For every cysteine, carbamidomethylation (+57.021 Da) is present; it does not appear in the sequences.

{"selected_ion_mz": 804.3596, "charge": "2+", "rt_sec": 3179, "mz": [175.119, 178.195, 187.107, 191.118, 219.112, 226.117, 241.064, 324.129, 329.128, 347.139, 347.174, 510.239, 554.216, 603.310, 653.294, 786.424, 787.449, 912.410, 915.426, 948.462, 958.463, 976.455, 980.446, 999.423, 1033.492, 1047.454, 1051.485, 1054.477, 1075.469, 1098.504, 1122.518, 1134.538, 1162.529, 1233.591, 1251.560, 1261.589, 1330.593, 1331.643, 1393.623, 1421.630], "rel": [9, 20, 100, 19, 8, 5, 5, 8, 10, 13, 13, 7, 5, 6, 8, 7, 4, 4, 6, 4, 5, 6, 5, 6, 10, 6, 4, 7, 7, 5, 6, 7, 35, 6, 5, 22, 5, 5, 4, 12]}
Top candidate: AFQYVETHGEVCPA
Estimated probability: 99%
Modified residues: only the fixed ones | Molecular formula: C71H102N18O23S | Explained intensity: 68% | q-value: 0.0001 | Taxon: Homo sapiens | Specificity: one end was not made by the enzyme
Identified fragments:
mz,ion
187.107,y2
347.139,y3
999.423,y9
1098.504,y10
219.112,b2
347.174,b3
510.239,b4
976.455,b8
1033.492,b9
1162.529,b10
1261.589,b11
1421.630,b12
329.128,y3-H2O
958.463,b8-H2O
191.118,a2
948.462,a8
1233.591,a11
1393.623,a12
324.129,HGE internal

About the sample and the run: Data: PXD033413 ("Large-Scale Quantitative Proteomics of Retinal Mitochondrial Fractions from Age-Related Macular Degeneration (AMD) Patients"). Origin (species): Homo sapiens. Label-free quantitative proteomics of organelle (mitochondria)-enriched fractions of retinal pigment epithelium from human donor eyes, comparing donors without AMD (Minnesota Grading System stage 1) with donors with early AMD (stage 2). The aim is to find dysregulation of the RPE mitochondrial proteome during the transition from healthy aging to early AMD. Sample conditions: material: retinal pigment epithelium, organelle-enriched fraction; clinical group: no AMD (Minnesota Grading System stage 1). The enzyme used for digestion was trypsin. MS/MS acquired on Orbitrap Fusion Lumos.